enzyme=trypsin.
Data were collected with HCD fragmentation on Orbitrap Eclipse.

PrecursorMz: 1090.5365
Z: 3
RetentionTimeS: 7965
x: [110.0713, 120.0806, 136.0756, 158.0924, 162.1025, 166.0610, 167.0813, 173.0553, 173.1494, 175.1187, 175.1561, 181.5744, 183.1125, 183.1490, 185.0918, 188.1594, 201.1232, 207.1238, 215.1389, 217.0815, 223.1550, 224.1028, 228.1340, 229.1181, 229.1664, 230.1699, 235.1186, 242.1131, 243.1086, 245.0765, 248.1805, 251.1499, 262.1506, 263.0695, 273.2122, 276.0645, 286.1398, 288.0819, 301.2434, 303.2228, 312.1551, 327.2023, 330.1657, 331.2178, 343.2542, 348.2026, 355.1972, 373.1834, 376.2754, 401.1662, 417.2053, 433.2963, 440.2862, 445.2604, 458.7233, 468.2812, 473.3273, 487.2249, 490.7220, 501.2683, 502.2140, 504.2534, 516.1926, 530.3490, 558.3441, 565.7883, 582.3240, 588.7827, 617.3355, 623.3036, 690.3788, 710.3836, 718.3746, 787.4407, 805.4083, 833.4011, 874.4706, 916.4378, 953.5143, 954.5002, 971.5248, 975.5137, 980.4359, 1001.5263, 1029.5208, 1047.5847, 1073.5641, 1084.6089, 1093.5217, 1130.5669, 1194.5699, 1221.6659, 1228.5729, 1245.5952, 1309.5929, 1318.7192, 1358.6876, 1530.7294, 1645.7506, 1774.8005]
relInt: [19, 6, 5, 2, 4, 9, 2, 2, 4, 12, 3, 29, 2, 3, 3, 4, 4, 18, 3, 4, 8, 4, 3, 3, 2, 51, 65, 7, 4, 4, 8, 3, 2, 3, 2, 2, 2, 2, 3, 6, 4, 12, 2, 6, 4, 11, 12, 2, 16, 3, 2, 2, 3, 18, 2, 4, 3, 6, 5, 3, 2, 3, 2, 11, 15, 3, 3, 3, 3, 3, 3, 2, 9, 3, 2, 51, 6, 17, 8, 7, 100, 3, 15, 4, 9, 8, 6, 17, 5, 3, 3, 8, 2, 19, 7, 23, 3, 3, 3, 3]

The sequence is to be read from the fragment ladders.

The neutral mass of the precursor (m/z 1090.5365, 3+) is 3268.588 Da.

y-ion ladder, read starting at the C-terminus, from H2O plus a proton (19.018):
y1 175.1187: +156.1009 = R
y2 262.1506: +87.0319 = S
y4 504.2534: +242.1028 = perhaps N + Q (order unknown)
y5 617.3355: +113.0821 = L/I
y7 787.4407: +170.1052 = perhaps A + V, or G + L/I (order unknown)
y8 874.4706: +87.0299 = S
y9 971.5248: +97.0542 = P
y10 1084.6089: +113.0841 = L/I
y11 1221.6659: +137.0570 = H
y12 1318.7192: +97.0533 = P
From the final y ion to the whole peptide (MH+): 1950.88 = an open gap

The b series is read from the N-terminus and starts from a proton (1.007):
b1 331.2178: +330.2105 = T with the terminal +229.16
b2 445.2604: +114.0426 = N
b3 558.3441: +113.0837 = L/I
b4 718.3746: +160.0305 = C(+57.02)
b5 833.4011: +115.0265 = D
b6 980.4359: +147.0348 = M(+15.99)
b7 1093.5217: +113.0858 = L/I
b8 1194.5699: +101.0482 = T
b9 1309.5929: +115.0230 = D

Given the precursor mass, the b ion at 1309.5929 and the y ion at 1318.7192 break bonds that are 642.29 apart: an open gap

The steps fix (+229.16)-TNLC(+57.02)DM(+15.99)LTD[gap 642.29]PHLPS[gap 170.1052]L[gap 242.1028]SR, where a mass stands for residues that they leave open. L is written for L/I.

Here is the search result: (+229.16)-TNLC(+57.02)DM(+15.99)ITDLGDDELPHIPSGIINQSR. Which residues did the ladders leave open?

642.29 Da is LGDDEL, whose residues add up to 642.286.
170.1052 Da is GI, whose residues add up to 170.106.
242.1028 Da is NQ, whose residues add up to 242.102.
Whole peptide: calculated 3268.591 Da, measured 3268.588.

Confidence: high
Peak labels: {"110.0713": "imm. H", "158.0924": "y1-NH3+", "167.0813": "int. PS-H2O", "173.0553": "int. GD", "175.1187": "y1+", "185.0918": "int. PS", "201.1232": "int. DL-CO", "207.1238": "int. PH-CO", "215.1389": "int. IT", "217.0815": "int. TD", "223.1550": "int. HI-CO", "224.1028": "int. PSG-H2O", "228.1340": "int. NL", "229.1181": "int. DL", "230.1699": "whole tag", "235.1186": "int. PH", "242.1131": "int. PSG", "243.1086": "int. NQ", "245.0765": "int. DE", "251.1499": "int. HI", "262.1506": "y2+", "263.0695": "int. DM(+15.99)", "276.0645": "int. C(+57.02)D", "286.1398": "int. DLG", "288.0819": "int. GDD", "303.2228": "a1+", "312.1551": "int. ITD-H2O", "330.1657": "int. ITD", "331.2178": "b1+", "348.2026": "int. LPH", "355.1972": "int. IPSG", "373.1834": "y3-NH3+", "401.1662": "int. DLGD", "445.2604": "b2+", "468.2812": "int. PSGII", "487.2249": "y4-NH3+", "504.2534": "y4+", "530.3490": "a3+", "558.3441": "b3+", "582.3240": "int. PSGIIN", "617.3355": "y5+", "690.3788": "a4+", "718.3746": "b4+", "787.4407": "y7+", "805.4083": "a5+", "833.4011": "b5+", "874.4706": "y8+", "916.4378": "b6-CH4SO+", "953.5143": "y9-H2O+", "954.5002": "y9-NH3+", "971.5248": "y9+", "980.4359": "b6+", "1029.5208": "y19-H2O++", "1084.6089": "y10+", "1093.5217": "b7+", "1130.5669": "b8-CH4SO+", "1194.5699": "b8+", "1221.6659": "y11+", "1245.5952": "b9-CH4SO+", "1309.5929": "b9+", "1318.7192": "y12+", "1358.6876": "b10-CH4SO+", "1530.7294": "b12-CH4SO+", "1645.7506": "b13-CH4SO+", "1774.8005": "b14-CH4SO+"}